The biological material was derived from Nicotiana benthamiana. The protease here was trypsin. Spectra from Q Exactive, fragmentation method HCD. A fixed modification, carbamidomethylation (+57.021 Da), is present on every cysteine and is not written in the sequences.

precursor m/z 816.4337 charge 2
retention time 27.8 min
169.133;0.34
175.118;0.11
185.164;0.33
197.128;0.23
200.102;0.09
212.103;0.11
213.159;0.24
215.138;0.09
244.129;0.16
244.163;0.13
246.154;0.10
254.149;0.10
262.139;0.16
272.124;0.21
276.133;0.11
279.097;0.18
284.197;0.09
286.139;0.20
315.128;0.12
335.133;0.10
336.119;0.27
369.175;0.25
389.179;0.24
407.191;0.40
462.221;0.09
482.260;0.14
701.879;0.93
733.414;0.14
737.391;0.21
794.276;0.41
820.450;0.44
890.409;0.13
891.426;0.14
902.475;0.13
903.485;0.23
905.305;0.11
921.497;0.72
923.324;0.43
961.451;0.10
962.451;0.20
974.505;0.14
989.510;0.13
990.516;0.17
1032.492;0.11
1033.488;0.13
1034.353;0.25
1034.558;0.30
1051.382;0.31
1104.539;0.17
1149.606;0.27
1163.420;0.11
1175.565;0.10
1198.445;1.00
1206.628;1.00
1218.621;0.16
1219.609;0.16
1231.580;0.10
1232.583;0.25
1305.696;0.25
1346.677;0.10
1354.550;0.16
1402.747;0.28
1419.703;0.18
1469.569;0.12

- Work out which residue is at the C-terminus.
  Residue: arginine (R).

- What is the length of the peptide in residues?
  Number of residues: 17.

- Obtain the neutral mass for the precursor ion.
  Subtract 1.00728 from the m/z and multiply the result by 2: 1630.853 Da.

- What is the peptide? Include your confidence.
  GTAPVGDLTSSTSVLAR
Est. probability: 99%
Other candidates: none

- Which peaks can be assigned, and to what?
  - 175.118: y1
- 212.103: b3-H2O
- 246.154: y2
- 254.149: internal PVG
- 272.124: internal VGD
- 284.197: internal VLA
- 286.139: internal GDL
- 369.175: internal PVGD
- 482.260: internal PVGDL
- 701.879: y14^2+
- 733.414: y7
- 737.391: y15^2+
- 820.450: y8
- 903.485: y9-H2O
- 921.497: y9
- 1149.606: y11
- 1206.628: y12
- 1305.696: y13
- 1402.747: y14

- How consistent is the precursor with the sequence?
  Theoretical m/z 816.4336; mass error +0.1 ppm.

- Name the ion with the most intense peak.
  mz=1206.628; ion=y12; description=the last 12 residues (GDLTSSTSVLAR), charge 1+